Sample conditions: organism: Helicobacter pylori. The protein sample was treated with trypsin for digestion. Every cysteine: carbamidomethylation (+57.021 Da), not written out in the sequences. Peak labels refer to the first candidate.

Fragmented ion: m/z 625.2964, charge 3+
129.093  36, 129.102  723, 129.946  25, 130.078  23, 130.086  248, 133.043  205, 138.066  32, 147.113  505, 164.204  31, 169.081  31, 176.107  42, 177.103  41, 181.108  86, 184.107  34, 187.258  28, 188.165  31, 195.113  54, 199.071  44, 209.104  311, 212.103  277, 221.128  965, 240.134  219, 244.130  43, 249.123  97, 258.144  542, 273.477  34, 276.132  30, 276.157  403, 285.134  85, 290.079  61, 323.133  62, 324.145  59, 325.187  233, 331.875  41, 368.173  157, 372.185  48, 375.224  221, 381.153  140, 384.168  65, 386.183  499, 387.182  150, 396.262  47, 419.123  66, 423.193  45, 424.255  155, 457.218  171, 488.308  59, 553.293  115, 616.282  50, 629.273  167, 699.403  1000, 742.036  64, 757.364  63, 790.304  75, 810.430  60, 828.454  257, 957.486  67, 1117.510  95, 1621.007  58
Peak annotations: 147.113 [y1 +K] | 276.157 [y2 +E] | 375.224 [y3 +V] | 488.308 [y4 +L] | 699.403 [y6 +PN] | 828.454 [y7 +E] | 957.486 [y8 +E] | 1117.510 [y9 +C] | 249.123 [b2 +TF] | 386.183 [b3 +H] | 457.218 [b4 +A] | 629.273 [b6 +GD] | 757.364 [b7 +K] | 129.102 [y1-H2O] | 130.086 [y1-NH3] | 258.144 [y2-H2O] | 810.430 [y7-H2O] | 368.173 [b3-H2O] | 221.128 [a2] | 181.108 [internal HA-CO] | 184.107 [internal PN-CO] | 209.104 [internal HA] | 212.103 [internal PN] | 244.130 [internal DK] | 285.134 [internal FH] | 290.079 [internal CE] | 325.187 [internal PNL] | 372.185 [internal AGDK] | 381.153 [internal HAGD] | 419.123 [internal CEE] | 424.255 [internal PNLV] | 133.043 [imm(C(cam))]
Peptide call: TFHAGDKCEEPNLVEK
Confidence in the match: 0.99
PTMs: only the fixed ones
Formula: C80H124N22O28S
Theoretical neutral mass: 1872.8676 Da
Precursor mass error: -0.1 ppm
Intensity explained: 84%
Backbone bonds with an ion: 12 of 15
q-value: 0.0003
From protein: Elongation factor P (efp, P56004)
Position in protein: 54-69
Organism: Helicobacter pylori
Stretches of unproven order: T1-F2, G5-D6, P11-N12